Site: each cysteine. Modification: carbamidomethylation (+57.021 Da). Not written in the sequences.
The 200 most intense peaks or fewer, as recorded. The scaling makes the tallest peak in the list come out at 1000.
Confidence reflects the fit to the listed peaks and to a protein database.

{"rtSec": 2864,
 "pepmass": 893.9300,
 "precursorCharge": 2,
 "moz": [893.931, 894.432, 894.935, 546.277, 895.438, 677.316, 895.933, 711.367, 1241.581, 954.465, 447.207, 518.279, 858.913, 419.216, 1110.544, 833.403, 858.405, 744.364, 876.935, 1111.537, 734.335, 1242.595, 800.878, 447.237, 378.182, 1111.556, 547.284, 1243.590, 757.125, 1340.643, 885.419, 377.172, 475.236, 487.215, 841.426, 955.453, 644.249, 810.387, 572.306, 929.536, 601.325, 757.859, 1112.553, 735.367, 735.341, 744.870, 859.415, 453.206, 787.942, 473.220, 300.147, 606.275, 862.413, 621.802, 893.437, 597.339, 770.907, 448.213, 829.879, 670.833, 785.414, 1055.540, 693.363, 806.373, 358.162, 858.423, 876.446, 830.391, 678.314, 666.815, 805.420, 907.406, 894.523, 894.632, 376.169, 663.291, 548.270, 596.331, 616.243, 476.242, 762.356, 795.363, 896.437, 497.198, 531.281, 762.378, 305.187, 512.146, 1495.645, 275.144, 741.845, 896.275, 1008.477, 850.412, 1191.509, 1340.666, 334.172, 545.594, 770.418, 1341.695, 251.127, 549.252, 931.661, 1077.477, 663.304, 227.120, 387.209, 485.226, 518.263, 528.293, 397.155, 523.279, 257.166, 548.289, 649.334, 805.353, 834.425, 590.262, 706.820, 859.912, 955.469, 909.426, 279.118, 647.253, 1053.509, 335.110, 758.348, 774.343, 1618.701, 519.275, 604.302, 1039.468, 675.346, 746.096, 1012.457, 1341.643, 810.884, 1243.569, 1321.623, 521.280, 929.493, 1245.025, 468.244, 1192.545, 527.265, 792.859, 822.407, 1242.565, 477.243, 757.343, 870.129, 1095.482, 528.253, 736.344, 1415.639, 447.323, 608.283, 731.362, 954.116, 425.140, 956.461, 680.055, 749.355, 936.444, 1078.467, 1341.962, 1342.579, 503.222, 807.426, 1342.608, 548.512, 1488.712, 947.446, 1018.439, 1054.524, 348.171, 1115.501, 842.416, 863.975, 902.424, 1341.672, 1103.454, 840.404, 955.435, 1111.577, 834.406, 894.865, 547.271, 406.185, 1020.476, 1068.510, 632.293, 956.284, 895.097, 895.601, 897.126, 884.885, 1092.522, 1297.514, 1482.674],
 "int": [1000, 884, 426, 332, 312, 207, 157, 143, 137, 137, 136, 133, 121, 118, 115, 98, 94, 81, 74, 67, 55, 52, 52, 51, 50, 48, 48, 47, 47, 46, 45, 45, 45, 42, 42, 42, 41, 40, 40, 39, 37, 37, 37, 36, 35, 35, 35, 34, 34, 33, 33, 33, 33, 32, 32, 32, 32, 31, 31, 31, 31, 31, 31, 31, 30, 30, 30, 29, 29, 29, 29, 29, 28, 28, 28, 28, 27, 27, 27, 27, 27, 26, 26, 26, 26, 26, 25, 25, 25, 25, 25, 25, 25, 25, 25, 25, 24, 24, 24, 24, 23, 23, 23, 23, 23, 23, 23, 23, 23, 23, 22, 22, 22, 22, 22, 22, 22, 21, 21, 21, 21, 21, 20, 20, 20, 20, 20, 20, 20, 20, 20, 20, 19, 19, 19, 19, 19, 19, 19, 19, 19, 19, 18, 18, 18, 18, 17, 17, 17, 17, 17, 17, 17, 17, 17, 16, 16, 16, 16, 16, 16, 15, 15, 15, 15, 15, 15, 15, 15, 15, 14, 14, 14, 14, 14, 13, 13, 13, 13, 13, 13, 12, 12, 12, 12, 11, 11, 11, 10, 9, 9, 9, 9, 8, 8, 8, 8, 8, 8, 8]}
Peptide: APMFVMGVNEDKYTGK
Conf.: 99%
PTMs: none
Formula: C79H123N19O24S2
Calculated mass: 1785.8430 Da
Precursor error: +1.4 ppm
Explained intensity: 55%
Backbone bonds with an ion: 12 of 15
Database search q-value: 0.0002
Measured neutral mass: 1785.845 Da
Peptide ends: one end was not made by the enzyme
Explained peaks: int. MF at 279.12; y(3) at 305.19; int. PMF at 376.17; int. MFV at 378.18; int. VMGV at 387.21; b(4) at 447.21; b(4) iso1 at 448.21; y(4) at 468.24; int. PMFV at 475.24; int. PMFV iso1 at 476.24; int. PMFV iso2 at 477.24; int. NEDK at 487.22; y(9)-H2O²⁺ at 518.26; a(5) at 518.28; y(9)²⁺ at 527.27; b(5) at 546.28; y(10)-NH3²⁺ at 547.27; b(5) iso1 at 547.28; b(5) iso2 at 548.29; y(5) at 596.33; int. PMFVM at 606.28; int. PMFVMG at 663.30; y(12)²⁺ at 670.83; b(6) at 677.32; b(6) iso1 at 678.31; y(6)-H2O at 693.36; y(6) at 711.37; b(7) at 734.34; b(7) iso1 at 735.34; y(13)-H2O²⁺ at 735.37; b(7) iso2 at 736.34; b(13)²⁺ at 741.85; y(13)²⁺ at 744.36; y(13)²⁺ iso1 at 744.87; y(14)-H2O²⁺ at 800.88; y(7)-H2O at 822.41; b(8) at 833.40; b(8) iso1 at 834.41; y(7) at 840.40; y(15)²⁺ at 858.41; y(15)²⁺ iso1 at 858.91; y(15)²⁺ iso2 at 859.42; y(15)²⁺ iso3 at 859.91; precursor-NH3²⁺ at 885.42; precursor²⁺ at 893.93; precursor²⁺ iso1 at 894.43; y(8)-H2O at 936.44; b(9) at 947.45; y(8) at 954.47; y(8) iso1 at 955.47; y(9) at 1053.51; y(10)-H2O at 1092.52; y(10) at 1110.54; y(10) iso1 at 1111.56; y(10) iso2 at 1112.55; b(11) at 1191.51; y(11) at 1241.58; y(11) iso1 at 1242.60; y(11) iso2 at 1243.59; y(12) at 1340.64; y(12) iso1 at 1341.64; b(13) at 1482.67

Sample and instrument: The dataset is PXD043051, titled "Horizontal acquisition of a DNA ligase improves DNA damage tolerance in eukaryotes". The sample was sourced from Adineta vaga. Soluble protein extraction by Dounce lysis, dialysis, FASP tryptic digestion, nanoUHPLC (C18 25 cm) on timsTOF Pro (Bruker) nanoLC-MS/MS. Sample conditions: material: whole animal soluble protein extract. Proteolytic enzyme: trypsin. Measured on timsTOF Pro.